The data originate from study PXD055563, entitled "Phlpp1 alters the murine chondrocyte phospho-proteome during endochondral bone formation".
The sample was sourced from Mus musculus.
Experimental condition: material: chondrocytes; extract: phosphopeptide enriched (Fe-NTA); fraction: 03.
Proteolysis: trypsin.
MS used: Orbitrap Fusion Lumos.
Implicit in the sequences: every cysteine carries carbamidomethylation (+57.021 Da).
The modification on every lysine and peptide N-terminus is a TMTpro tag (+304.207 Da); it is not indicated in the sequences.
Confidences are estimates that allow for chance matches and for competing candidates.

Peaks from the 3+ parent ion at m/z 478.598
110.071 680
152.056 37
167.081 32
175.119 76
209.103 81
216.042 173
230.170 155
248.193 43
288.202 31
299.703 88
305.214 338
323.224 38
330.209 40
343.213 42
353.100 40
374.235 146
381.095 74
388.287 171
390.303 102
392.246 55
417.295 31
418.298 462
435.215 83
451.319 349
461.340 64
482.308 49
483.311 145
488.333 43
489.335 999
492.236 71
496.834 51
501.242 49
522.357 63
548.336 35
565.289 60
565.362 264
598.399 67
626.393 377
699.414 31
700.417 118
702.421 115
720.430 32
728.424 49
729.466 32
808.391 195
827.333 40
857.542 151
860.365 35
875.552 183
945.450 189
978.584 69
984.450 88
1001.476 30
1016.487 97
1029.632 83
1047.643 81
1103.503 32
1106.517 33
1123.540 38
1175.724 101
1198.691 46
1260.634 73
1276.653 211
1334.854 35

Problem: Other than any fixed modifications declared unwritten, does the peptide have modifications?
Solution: Yes (phosphorylation on S4).

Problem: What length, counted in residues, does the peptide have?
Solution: Its length is 7 residues.

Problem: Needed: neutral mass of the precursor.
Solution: 1432.772 Da, where the mass equals 3 times (m/z − 1.00728).

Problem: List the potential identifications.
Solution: LFHS(ph)GGK - 95%

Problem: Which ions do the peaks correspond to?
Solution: [(110.071, "Imm-H"), (305.214, "tag ion"), (390.303, "a1"), (418.298, "b1"), (435.215, "b4^2+"), (451.319, "y1"), (492.236, "b6^2+"), (548.336, "y3-17"), (565.362, "b2"), (702.421, "b3"), (1016.487, "y6")]